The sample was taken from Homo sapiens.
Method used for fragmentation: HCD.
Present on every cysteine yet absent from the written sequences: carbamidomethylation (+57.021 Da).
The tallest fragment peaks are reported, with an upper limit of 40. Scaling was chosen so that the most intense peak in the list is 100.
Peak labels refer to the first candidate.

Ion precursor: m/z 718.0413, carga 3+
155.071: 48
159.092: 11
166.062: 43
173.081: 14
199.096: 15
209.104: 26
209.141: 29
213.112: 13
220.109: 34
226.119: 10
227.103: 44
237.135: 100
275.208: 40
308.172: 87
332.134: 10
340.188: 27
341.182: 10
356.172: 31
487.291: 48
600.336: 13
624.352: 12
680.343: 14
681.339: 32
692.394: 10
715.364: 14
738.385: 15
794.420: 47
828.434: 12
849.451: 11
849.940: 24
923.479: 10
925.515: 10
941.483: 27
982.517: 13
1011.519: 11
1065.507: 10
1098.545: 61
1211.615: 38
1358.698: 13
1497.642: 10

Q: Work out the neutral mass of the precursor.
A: From (m/z − 1.00728) × 3 we get 2151.102 Da.

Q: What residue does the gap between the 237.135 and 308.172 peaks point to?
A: Delta = 71.037; match: alanine (A) (residue mass 71.037).

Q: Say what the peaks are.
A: internal-HA at 209.104, a2 at 209.141, internal-PE at 227.103, b2 at 237.135, y2 at 275.208, b3 at 308.172, internal-PEL at 340.188, internal-PDK at 341.182, internal-HAF at 356.172, y4 at 487.291, y5 at 624.352, b6 at 681.339, y6 at 738.385, b7 at 794.420, y14++ at 849.451, b8-H2O at 923.479, b8 at 941.483, y8 at 1011.519, y9 at 1098.545, y10 at 1211.615, y11 at 1358.698

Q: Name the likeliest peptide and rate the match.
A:
1. VHAFPELFLSCLNHPDKK, 0.99

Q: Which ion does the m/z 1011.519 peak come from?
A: That's y8 at m/z 1011.519, in other words the last 8 residues (CLNHPDKK), charge 1+.

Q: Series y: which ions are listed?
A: y2, y4, y5, y6, y8, y9, y10, y11 and y14.

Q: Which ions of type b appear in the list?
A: b2, b3, b6, b7 and b8.